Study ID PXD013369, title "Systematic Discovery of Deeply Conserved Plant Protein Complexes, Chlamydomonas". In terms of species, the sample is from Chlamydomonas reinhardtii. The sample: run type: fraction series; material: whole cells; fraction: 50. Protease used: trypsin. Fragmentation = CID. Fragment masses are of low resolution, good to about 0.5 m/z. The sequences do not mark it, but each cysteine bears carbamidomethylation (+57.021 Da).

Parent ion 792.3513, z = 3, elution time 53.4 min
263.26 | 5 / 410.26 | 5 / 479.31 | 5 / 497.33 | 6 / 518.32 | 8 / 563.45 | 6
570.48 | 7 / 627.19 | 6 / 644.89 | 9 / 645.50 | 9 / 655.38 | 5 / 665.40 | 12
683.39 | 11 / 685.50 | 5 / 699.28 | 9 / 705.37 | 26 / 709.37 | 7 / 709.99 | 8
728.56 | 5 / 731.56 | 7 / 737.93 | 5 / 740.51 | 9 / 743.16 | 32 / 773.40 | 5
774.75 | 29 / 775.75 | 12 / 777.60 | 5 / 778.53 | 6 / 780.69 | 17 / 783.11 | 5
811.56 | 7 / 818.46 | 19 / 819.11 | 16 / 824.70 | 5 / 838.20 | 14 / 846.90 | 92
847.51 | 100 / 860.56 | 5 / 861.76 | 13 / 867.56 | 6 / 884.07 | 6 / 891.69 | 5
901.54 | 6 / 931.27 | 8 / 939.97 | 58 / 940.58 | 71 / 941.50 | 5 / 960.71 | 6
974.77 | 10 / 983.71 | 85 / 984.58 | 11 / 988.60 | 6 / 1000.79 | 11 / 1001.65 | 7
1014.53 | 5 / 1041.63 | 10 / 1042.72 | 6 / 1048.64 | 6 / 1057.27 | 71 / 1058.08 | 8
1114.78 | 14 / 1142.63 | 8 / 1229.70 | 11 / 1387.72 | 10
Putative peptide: FDFSWGSMEYHQETLDNLR, probability 0.99
Modifications: none
Monoisotopic mass: 2374.0324 Da
Precursor error: -0.2 ppm
Intensity explained: 50%
Bonds covered: 13 of 18
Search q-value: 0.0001
Protein match: Pyruvate kinase (CHLRE_02g147900v5, A0A2K3E3L1)
Species: Chlamydomonas reinhardtii
Precursor neutral mass: 2374.032 Da
Residues the ladder does not order: T14-R19
Fragment matches: [(731.56, "y6"), (860.56, "y7"), (988.60, "y8"), (563.45, "y9(2+)"), (644.89, "y10(2+)"), (709.37, "y11(2+)"), (774.75, "y12(2+)"), (818.46, "y13(2+)"), (846.90, "y14(2+)"), (939.97, "y15(2+)"), (627.19, "y15(3+)"), (983.71, "y16(2+)"), (1057.27, "y17(2+)"), (705.37, "y17(3+)"), (1114.78, "y18(2+)"), (263.26, "b2"), (410.26, "b3"), (497.33, "b4"), (683.39, "b5"), (740.51, "b6"), (1387.72, "b11"), (479.31, "b4-H2O"), (665.40, "b5-H2O")]